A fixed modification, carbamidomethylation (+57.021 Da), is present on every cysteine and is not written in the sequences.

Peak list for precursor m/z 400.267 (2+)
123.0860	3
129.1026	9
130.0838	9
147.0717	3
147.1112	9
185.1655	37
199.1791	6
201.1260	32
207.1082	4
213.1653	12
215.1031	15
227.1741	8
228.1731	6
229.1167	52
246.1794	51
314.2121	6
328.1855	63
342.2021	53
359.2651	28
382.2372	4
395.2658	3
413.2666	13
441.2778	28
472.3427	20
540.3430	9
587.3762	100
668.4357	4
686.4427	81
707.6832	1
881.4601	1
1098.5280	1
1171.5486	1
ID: IVDLLVK, 99%
Formula: C38H70N8O10
Monoisotopic mass: 798.5215 Da
Matched intensity: 85%
Backbone bonds with an ion: 6 of 6
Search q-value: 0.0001
Stretches of unproven order: none
Interpreted peaks: y5 at 587.3762; y6 at 686.4427; b3 at 328.1855; int DLL at 342.2021; int DL at 229.1167; y2 at 246.1794; a2 at 185.1655; y3 at 359.2651; b4 at 441.2778; y4 at 472.3427; int VD at 215.1031; y1-H2O at 129.1026; y1-NH3 at 130.0838; y1 at 147.1112; int LL at 227.1741; int LL-CO at 199.1791; y6-H2O at 668.4357

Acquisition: Source organism: Oryctolagus cuniculus. Protease used: trypsin. Source instrument: TripleTOF 5600.